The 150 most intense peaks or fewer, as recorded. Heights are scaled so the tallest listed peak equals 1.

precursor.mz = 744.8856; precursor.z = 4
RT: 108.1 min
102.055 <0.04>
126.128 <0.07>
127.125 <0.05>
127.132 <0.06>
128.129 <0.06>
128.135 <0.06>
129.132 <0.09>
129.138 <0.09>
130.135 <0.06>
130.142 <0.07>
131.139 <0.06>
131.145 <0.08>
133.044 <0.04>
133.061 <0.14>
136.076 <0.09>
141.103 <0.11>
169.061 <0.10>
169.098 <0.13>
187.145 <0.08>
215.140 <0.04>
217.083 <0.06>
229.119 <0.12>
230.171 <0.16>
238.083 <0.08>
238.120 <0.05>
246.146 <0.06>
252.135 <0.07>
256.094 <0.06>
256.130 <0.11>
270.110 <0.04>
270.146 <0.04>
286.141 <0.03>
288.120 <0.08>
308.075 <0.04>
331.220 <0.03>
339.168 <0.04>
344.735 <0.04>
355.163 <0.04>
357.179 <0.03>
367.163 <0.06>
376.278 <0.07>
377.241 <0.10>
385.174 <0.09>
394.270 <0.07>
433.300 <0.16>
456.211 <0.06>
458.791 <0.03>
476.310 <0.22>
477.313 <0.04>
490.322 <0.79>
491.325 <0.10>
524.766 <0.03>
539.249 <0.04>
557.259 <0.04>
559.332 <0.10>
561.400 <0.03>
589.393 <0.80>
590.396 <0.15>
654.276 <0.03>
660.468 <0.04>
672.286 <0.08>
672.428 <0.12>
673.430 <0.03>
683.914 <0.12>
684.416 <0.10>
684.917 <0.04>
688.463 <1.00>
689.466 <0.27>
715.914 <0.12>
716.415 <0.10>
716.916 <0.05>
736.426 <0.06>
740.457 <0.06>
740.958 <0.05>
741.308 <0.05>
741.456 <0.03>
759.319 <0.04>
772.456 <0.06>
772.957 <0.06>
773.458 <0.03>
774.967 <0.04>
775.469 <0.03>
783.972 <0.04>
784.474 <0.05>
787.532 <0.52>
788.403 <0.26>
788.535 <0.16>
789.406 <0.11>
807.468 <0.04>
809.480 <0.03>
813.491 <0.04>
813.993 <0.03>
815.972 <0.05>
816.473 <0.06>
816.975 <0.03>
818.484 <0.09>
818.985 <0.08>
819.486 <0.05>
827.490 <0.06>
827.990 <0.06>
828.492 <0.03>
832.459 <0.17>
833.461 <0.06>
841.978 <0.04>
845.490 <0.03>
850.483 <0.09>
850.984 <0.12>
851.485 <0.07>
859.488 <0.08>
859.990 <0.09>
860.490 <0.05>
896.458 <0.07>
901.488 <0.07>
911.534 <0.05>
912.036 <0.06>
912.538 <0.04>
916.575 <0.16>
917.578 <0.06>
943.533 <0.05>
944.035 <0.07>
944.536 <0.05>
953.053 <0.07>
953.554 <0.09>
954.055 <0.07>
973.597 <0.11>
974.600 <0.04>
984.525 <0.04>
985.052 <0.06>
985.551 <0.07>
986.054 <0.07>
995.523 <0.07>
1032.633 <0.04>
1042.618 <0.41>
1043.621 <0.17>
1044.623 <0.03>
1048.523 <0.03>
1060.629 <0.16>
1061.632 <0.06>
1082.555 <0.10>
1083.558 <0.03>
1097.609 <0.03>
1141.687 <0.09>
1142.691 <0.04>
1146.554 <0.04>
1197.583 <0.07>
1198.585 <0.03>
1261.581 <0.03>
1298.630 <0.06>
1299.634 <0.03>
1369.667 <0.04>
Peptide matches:
  [TMT6plex]-FVLVVEGSVPASEATDSYC[Carbamidomethyl]M[Oxidation]VGGK[TMT6plex]	99%
Calculated monoisotopic mass: 2975.5026 Da | Precursor mass error: +3.6 ppm | Matched intensity: 64% | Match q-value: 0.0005 | Organism: Desulfitobacterium hafniense
Peak assignments:
- 376.28: y1 +K[TMT6plex]
- 433.30: y2 +G
- 490.32: y3 +G
- 736.43: y5 +M[Oxidation]V
- 896.46: y6 +C[Carbamidomethyl]
- 1146.55: y8 +SY
- 1261.58: y9 +D
- 377.24: b1 +[TMT6plex]-F
- 476.31: b2 +V
- 589.39: b3 +L
- 688.46: b4 +V
- 787.53: b5 +V
- 916.58: b6 +E
- 973.60: b7 +G
- 1060.63: b8 +S
- 672.43: y5-CH4SO
- 832.46: y6-CH4SO
- 995.52: y7-CH4SO
- 1082.56: y8-CH4SO
- 1197.58: y9-CH4SO
- 1298.63: y10-CH4SO
- 1369.67: y11-CH4SO
- 1042.62: b8-H2O
- 1141.69: b9-H2O
- 561.40: a3
- 660.47: a4
- 1032.63: a8
- 141.10: PA-CO internal
- 169.10: PA internal
- 217.08: SE internal
- 229.12: VE internal
- 238.12: PAS-H2O internal
- 256.13: PAS internal
- 270.11: ASE-H2O internal
- 286.14: VEG internal
- 288.12: ASE internal
- 308.08: C[Carbamidomethyl]M[Oxidation] internal
- 385.17: PASE internal
- 456.21: PASEA internal
- 557.26: PASEAT internal
- 102.06: immonium E
- 133.04: immonium C(cam)
- 136.08: immonium Y
- 230.17: tag ion
- 126.13: reporter ion
- 127.13: reporter ion
- 127.13: reporter ion
- 128.13: reporter ion
- 128.14: reporter ion
- 129.13: reporter ion
- 129.14: reporter ion
- 130.14: reporter ion
- 130.14: reporter ion
- 131.14: reporter ion
- 131.15: reporter ion
- 477.31: b2 iso1
- 491.33: y3 iso1
- 590.40: b3 iso1
- 673.43: y5-CH4SO iso1
- 689.47: b4 iso1
- 788.54: b5 iso1
- 833.46: y6-CH4SO iso1
- 917.58: b6 iso1
- 974.60: b7 iso1
- 1043.62: b8-H2O iso1
- 1044.62: b8-H2O iso2
- 1061.63: b8 iso1
- 1083.56: y8-CH4SO iso1
- 1142.69: b9-H2O iso1
- 1198.59: y9-CH4SO iso1
- 1299.63: y10-CH4SO iso1

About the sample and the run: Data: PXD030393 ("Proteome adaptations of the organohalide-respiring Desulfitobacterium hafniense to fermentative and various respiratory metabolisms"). In terms of species, the sample is from Desulfitobacterium hafniense DCB-2. The sample: strain: DCB-2; material: cells; extract: OFF-Gel peptide fraction; fraction: 01. Proteolysis was carried out with trypsin. The mass spectrometer used was Orbitrap Fusion Lumos, with HCD as the fragmentation method.